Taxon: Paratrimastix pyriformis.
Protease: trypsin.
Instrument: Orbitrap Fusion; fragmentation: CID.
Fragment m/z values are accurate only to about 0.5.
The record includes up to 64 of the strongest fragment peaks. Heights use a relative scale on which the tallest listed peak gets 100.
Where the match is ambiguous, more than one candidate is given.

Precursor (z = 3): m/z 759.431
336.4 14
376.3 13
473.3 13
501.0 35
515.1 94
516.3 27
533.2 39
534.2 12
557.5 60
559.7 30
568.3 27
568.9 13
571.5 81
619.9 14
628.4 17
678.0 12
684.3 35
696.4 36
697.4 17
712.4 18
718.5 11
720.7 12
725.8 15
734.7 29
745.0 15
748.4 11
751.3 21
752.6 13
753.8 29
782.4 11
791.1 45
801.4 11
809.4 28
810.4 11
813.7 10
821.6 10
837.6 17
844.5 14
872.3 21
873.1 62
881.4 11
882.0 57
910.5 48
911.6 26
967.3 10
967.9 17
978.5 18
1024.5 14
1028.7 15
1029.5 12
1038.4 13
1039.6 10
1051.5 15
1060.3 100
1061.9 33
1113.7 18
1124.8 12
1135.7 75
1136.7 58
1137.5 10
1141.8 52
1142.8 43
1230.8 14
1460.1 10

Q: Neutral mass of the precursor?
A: Using (m/z − 1.00728) × 3, the mass is 2275.271 Da.

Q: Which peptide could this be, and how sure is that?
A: (+229.16)-LGDRFPLIPQTLYPNFR (99%)

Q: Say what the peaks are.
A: 336.4 -> b4²⁺, 515.1 -> b7²⁺ or b3, 516.3 -> y4-NH3, 533.2 -> y4, 534.2 -> y4 iso1, 568.3 -> y9²⁺, 571.5 -> b8²⁺, 619.9 -> b9²⁺, 684.3 -> b10²⁺, 696.4 -> y5, 697.4 -> y5 iso1, 734.7 -> b11²⁺, 753.8 -> p-H2O³⁺, 791.1 -> b12²⁺, 801.4 -> b5-NH3, 809.4 -> y6, 810.4 -> y6 iso1, 881.4 -> y14²⁺, 910.5 -> y7, 911.6 -> y7 iso1, 967.9 -> y16²⁺, 978.5 -> b15²⁺, 1028.7 -> b7, 1029.5 -> b7 iso1, 1038.4 -> y8, 1039.6 -> y8 iso1, 1051.5 -> b16²⁺, 1135.7 -> y9, 1136.7 -> y9 iso1, 1141.8 -> b8, 1142.8 -> b8 iso1

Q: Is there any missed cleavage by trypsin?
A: Missed sites: 1, after R4.

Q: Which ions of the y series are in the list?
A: y4, y5, y6, y7, y8, y9, y14 and y16.